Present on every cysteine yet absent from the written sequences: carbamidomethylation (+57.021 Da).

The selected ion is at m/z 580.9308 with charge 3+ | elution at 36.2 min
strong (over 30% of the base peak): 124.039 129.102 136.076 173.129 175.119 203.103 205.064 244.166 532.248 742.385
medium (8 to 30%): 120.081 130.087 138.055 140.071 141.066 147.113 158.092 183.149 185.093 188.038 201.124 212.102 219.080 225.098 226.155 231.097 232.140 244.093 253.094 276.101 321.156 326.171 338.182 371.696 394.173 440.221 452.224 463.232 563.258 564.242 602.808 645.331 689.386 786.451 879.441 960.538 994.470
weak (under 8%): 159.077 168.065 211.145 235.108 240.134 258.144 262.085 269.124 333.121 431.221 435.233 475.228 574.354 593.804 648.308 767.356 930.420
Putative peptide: GM(+15.99)AM(+15.99)NPIDHPLGGGEGR
Estimated confidence: firm, 99%
Modified residues: oxidation on M2 and oxidation on M4
Molecular formula: C70H113N23O25S2
Monoisotopic mass: 1739.7719 Da
Precursor error: -0.8 ppm
Bond coverage: 11 of 16
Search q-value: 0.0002
Protein match: Large ribosomal subunit protein uL2 (rplB, Q73PM9)
Location: 222-238
Neutral mass: 1739.771 Da
Order not shown by the fragments: G1-M2, M4-N5, P6-I7, G13-E15
Fragment assignments:
* 175.119 = y1
* 232.140 = y2
* 475.228 = y5
* 532.248 = y6
* 645.331 = y7
* 742.385 = y8
* 371.696 = y8^2
* 879.441 = y9
* 440.221 = y9^2
* 994.470 = y10
* 602.808 = y12^2
* 205.064 = b2
* 276.101 = b3
* 158.092 = y1-NH3
* 431.221 = y9-H2O^2
* 593.804 = y12-H2O^2
* 141.066 = b2-CH4SO
* 212.102 = b3-CH4SO
* 244.093 = internal GGE
* 326.171 = internal PID
* 333.121 = internal AM(+15.99)N
* 463.232 = internal PIDH
Another precursor seems to contribute: SIGTIDEGLKK, charge 2, m/z 580.83; its peaks: y1 147.113, b2 201.124, b3 258.144, y5 574.354, y6 689.386, y9 960.538

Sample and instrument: Taxonomy: Treponema denticola ATCC 35405. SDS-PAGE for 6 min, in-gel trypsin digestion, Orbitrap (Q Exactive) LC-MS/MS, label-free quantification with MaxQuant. Conditions of this sample: strain: ATCC 35405. Digestion protease: trypsin. The data come from Q Exactive.